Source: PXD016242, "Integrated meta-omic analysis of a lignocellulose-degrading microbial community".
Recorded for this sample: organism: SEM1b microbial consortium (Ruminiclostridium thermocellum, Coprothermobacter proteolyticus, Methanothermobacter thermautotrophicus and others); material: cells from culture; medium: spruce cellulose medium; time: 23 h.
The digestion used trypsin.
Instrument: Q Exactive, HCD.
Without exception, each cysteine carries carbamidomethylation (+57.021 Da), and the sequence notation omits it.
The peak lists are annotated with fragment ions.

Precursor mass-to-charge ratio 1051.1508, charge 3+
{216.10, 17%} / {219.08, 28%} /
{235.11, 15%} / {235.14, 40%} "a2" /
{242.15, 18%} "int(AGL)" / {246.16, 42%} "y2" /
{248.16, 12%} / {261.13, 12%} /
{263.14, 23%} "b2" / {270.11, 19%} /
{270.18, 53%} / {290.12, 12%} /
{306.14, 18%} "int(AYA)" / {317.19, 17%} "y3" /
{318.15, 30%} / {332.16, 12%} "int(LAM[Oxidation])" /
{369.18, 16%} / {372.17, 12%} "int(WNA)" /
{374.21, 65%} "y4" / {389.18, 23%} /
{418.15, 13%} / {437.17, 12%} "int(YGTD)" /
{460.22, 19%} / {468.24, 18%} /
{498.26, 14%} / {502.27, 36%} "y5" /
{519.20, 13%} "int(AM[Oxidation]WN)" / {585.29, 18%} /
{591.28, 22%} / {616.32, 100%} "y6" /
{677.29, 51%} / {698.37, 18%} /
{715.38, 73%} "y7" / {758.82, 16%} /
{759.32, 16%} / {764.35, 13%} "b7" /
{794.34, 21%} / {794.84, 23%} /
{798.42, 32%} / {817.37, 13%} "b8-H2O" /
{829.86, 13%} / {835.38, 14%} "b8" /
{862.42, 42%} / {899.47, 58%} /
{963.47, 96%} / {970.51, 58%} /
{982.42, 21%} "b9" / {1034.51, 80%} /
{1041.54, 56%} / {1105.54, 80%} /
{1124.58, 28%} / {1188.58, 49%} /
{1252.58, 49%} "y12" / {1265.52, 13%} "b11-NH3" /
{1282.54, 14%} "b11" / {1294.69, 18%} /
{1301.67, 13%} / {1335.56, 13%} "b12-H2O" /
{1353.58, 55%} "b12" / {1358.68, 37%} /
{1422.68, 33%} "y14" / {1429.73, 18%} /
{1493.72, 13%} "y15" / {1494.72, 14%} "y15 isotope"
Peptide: VYGTDDLAM[Oxidation]WNAYAAAGLMAATM[Dioxidation]VNQGAAR (50%); alternatively VYGTDDLAM[Oxidation]WNAYAAAGLM[Dioxidation]AATMVNQGAAR (35%)
The fragments leave the site open.
Neutral mass: 3150.431 Da